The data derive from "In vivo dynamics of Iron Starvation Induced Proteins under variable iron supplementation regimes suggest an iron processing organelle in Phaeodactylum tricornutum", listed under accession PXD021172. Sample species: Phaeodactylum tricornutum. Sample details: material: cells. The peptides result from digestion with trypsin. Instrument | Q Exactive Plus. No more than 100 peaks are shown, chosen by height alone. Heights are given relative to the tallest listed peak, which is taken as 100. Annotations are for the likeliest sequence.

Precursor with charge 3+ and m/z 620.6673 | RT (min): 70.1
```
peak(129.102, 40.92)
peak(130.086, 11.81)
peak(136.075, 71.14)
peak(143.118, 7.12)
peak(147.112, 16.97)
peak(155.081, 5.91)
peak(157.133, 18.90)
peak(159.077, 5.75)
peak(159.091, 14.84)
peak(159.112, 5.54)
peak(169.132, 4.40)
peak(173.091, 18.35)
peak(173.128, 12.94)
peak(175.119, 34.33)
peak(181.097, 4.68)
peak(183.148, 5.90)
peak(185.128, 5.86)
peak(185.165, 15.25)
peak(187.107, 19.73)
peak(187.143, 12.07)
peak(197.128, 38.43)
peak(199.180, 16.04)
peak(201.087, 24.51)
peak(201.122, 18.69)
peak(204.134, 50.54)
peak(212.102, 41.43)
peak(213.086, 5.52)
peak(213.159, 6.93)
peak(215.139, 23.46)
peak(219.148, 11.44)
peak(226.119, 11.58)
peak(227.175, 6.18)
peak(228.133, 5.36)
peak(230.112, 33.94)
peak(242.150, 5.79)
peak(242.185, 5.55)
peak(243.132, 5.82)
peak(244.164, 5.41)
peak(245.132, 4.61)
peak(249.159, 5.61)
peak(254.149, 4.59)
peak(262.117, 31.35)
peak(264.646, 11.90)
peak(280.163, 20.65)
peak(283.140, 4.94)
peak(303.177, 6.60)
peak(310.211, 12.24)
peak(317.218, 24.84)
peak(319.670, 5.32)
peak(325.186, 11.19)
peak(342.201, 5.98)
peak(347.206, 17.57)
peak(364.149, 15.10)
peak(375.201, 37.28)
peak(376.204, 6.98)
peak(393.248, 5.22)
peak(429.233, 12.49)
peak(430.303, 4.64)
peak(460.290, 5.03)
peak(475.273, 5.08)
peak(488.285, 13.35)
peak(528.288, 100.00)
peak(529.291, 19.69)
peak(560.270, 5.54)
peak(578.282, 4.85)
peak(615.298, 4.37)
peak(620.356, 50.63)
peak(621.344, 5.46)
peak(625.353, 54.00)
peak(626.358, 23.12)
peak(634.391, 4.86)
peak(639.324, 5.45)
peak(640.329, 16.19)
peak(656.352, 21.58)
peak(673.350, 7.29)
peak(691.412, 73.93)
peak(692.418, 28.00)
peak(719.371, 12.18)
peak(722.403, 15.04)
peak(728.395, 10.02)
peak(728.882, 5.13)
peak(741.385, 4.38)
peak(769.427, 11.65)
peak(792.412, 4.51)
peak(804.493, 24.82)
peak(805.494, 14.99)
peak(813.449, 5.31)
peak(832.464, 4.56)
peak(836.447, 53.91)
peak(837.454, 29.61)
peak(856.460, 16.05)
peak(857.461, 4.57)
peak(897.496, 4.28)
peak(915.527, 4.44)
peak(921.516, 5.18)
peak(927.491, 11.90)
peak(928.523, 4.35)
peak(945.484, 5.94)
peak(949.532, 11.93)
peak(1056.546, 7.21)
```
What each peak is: 175.119 -> y1, 303.177 -> y2, 528.288 -> y4, 264.646 -> y4 2+, 656.352 -> y5, 769.427 -> y6, 856.460 -> y7, 927.491 -> y8, 1056.546 -> y9, 201.087 -> b2, 364.149 -> b3, 578.282 -> b5, 639.324 -> y5-NH3, 560.270 -> b5-H2O, 673.350 -> b6-H2O, 173.091 -> a2, 136.075 -> immonium Y, 529.291 -> y4 M+1, 857.461 -> y7 M+1
Proposed peptide: AEYLTLLEASLQPQQR
P(correct): 0.99
Calculated mass: 1858.9789 Da
Bond coverage: 11 of 15
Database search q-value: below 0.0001
Protein match: Aldehyde dehydrogenase domain-containing protein (PTTT1_LOCUS1044, A0A8J9SLW9)
Precursor neutral mass: 1858.980 Da